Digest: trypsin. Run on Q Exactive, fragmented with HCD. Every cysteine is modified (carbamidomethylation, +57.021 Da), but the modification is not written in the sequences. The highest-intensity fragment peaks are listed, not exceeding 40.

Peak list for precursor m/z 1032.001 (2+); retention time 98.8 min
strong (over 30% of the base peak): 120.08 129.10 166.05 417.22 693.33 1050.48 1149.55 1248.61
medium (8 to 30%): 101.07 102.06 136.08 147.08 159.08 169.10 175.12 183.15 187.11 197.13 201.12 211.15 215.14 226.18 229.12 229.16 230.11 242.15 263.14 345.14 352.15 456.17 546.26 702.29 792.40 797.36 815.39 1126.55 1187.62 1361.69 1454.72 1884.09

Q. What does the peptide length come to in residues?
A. Its length is 18 residues.

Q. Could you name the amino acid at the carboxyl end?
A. R (arginine).

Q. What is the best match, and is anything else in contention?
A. SAADELDLVVEEVFENQR [99%]

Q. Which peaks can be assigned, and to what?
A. y9 (1149.55); imm. F (120.08); y10 (1248.61); y8 (1050.48); y5 (693.33); y3 (417.22); y1 (175.12); internal-LD-CO (201.12); imm. Q (101.07); y4 (546.26); b4 (345.14); b8 (815.39); b2 (159.08); b7 (702.29); b5-H2O (456.17); internal-LD (229.12); y6 (792.40); y11 (1361.69); b3 (230.11); imm. E (102.06); b8-H2O (797.36)

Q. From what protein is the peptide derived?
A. Peroxin/Ferlin domain-containing protein (AXG93_1504s1030, A0A176VPH3), residues 148 to 165 (shared; other genes: 1).

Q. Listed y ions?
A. y1, y3, y4, y5, y6, y8, y9, y10 and y11.